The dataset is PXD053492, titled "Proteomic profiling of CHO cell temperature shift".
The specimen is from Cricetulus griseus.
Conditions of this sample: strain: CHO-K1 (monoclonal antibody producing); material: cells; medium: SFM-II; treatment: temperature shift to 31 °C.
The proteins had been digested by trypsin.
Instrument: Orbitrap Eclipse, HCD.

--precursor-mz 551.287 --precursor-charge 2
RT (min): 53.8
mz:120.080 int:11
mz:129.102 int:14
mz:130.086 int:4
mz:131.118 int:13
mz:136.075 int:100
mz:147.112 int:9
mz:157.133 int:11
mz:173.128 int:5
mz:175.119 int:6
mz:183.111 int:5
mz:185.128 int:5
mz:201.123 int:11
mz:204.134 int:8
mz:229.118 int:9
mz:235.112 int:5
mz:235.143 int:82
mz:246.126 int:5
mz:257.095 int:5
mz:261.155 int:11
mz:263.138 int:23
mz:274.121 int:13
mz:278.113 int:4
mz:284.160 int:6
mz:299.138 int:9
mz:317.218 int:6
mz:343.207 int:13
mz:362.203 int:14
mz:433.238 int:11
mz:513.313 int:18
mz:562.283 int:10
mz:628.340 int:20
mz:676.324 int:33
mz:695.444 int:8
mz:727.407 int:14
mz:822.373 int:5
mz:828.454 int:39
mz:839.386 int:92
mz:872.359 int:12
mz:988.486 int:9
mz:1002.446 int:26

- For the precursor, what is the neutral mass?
  From (m/z − 1.00728) × 2 we get 1100.559 Da.

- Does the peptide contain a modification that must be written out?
  Yes, report carbamidomethylation on C2.

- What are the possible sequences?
  IC(cam)TVDGIPAR
Certainty: 0.99

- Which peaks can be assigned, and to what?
  y1 +R	175.119
y3 +PA	343.207
y5 +GI	513.313
y6 +D	628.340
y7 +V	727.407
y8 +T	828.454
y9 +C(cam)	988.486
b2 +IC(cam)	274.121
a2	246.126

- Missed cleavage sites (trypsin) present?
  No, none.

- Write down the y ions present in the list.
  y1, y3, y5, y6, y7, y8 and y9.

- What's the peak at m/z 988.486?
  The m/z 988.486 peak is y9, meaning the last 9 residues (CTVDGIPAR), charge 1+.